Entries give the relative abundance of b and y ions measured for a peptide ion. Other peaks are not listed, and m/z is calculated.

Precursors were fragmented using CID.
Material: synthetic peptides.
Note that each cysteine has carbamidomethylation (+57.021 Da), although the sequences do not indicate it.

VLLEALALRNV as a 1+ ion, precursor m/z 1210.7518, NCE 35
388.23 1% (y3)
455.29 1% (b4)
501.31 1% (y4)
526.32 5% (b5)
572.35 2% (y5)
639.41 6% (b6)
685.44 2% (y6)
710.44 12% (b7)
756.47 50% (y7)
823.53 5% (b8)
885.52 2% (y8)
979.63 27% (b9)
998.60 3% (y9)
1093.67 14% (b10)
1111.68 100% (y10)

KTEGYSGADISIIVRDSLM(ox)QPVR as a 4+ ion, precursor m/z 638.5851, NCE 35
180.10 1% (b3 2+)
186.12 1% (y3 2+)
250.15 1% (y4 2+)
274.19 1% (y2)
290.14 1% (b5 2+)
323.67 3% (y5 2+)
333.66 1% (b6 2+)
359.19 1% (b3)
362.17 1% (b7 2+)
371.24 7% (y3)
373.20 1% (y9 3+)
380.21 2% (y6 2+)
397.69 1% (b8 2+)
416.21 2% (b4)
443.92 8% (y11 3+)
455.20 6% (b9 2+)
481.61 5% (y12 3+)
499.30 11% (y4)
510.62 10% (y13 3+)
511.74 18% (b10 2+)
530.95 4% (b15 3+)
548.32 8% (y14 3+)
555.26 16% (b11 2+)
559.29 14% (y9 2+)
569.30 3% (b16 3+)
579.28 9% (b5)
586.66 7% (y15 3+)
598.31 15% (b17 3+)
608.83 47% (y10 2+)
610.34 11% (y16 3+)
611.80 13% (b12 2+)
629.34 20% (y17 3+)
646.33 13% (y5)
658.35 22% (y18 3+)
665.37 100% (y11 2+)
666.31 26% (b6)
668.34 17% (b13 2+)
685.01 10% (b19 3+)
717.88 7% (b14 2+)
721.91 39% (y12 2+)
723.33 11% (b7)
727.70 5% (b20 3+)
759.42 6% (y6)
765.43 77% (y13 2+)
774.73 2% (y21 3+)
794.37 5% (b8)
795.93 4% (b15 2+)
808.41 11% (y22 3+)
821.97 7% (y14 2+)
846.45 1% (y7)
853.44 4% (b16 2+)
879.48 7% (y15 2+)
896.96 9% (b17 2+)
909.39 15% (b9)
915.00 1% (y16 2+)
943.51 2% (y17 2+)
953.50 10% (b18 2+)
961.48 2% (y8)
987.03 2% (y18 2+)
1022.48 6% (b10)
1068.56 1% (y19 2+)
1091.05 1% (b20 2+)
1097.07 1% (y20 2+)
1109.51 3% (b11)
1117.58 1% (y9)
1139.57 1% (b21 2+)
1161.59 1% (y21 2+)
1222.59 2% (b12)
1329.73 1% (y11)
1335.68 1% (b13)

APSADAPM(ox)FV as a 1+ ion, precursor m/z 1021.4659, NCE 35
327.17 1% (b4)
412.19 2% (y3)
442.19 3% (b5)
509.24 100% (y4)
513.23 20% (b6)
580.28 21% (y5)
610.28 1% (b7)
695.31 2% (y6)
757.32 9% (b8)
766.34 5% (y7)
853.38 6% (y8)
904.39 30% (b9)
950.43 5% (y9)

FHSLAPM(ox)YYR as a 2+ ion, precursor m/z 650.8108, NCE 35
285.13 67% (b2)
327.17 1% (b6 2+)
338.18 2% (y2)
372.17 13% (b3)
373.17 5% (y5 2+)
400.69 1% (b7 2+)
465.23 1% (y7 2+)
482.22 1% (b8 2+)
485.25 5% (b4)
501.25 1% (y3)
508.75 1% (y8 2+)
556.29 35% (b5)
563.75 1% (b9 2+)
577.28 13% (y9 2+)
745.33 62% (y5)
800.38 1% (b7)
816.37 33% (y6)
929.45 31% (y7)
963.44 1% (b8)
1016.49 100% (y8)
1126.50 2% (b9)
1153.55 1% (y9)

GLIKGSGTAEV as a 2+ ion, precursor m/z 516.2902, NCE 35
171.11 3% (b2)
235.16 1% (b5 2+)
247.13 5% (y2)
278.68 1% (b6 2+)
284.20 10% (b3)
318.17 3% (y3)
393.23 4% (b9 2+)
412.29 6% (b4)
419.21 2% (y4)
431.24 18% (y9 2+)
457.75 100% (b10 2+)
469.31 1% (b5)
476.24 5% (y5)
487.78 1% (y10 2+)
556.35 6% (b6)
563.27 1% (y6)
613.37 3% (b7)
620.29 13% (y7)
714.41 7% (b8)
748.38 17% (y8)
785.45 22% (b9)
861.47 8% (y9)
914.49 24% (b10)